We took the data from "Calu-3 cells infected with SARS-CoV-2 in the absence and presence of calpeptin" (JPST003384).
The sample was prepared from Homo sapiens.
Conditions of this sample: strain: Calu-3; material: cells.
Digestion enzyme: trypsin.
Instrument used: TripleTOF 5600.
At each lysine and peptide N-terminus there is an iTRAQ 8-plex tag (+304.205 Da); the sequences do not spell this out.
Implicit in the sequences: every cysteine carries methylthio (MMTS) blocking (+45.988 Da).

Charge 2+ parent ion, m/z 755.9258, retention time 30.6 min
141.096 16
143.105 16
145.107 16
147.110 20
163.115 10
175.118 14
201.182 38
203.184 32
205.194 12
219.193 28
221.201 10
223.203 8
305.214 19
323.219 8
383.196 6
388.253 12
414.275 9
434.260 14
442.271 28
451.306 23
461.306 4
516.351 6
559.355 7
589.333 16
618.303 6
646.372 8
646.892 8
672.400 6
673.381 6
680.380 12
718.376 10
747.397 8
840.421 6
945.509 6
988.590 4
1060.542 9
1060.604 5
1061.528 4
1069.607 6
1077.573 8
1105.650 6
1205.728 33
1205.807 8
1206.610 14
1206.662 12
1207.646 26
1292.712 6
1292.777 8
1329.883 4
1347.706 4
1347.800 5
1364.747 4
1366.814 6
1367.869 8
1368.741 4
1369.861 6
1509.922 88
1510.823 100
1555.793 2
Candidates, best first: {"HFELGGDK": "good, 90%"}
Modifications: only the fixed ones; Formula: C54[13C]14H107N17[15N]2O19; Calculated monoisotopic mass: 1509.8401 Da; Explained intensity: 12%; Bond coverage: 6 of 7; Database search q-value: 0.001; Observed mass: 1509.837 Da
Labelled peaks: {"a1": 414.275, "b1": 442.271, "b2": 589.333, "y4": 680.380, "b3": 718.376, "parent-NH3++": 747.397, "b6": 945.509, "b7": 1060.542}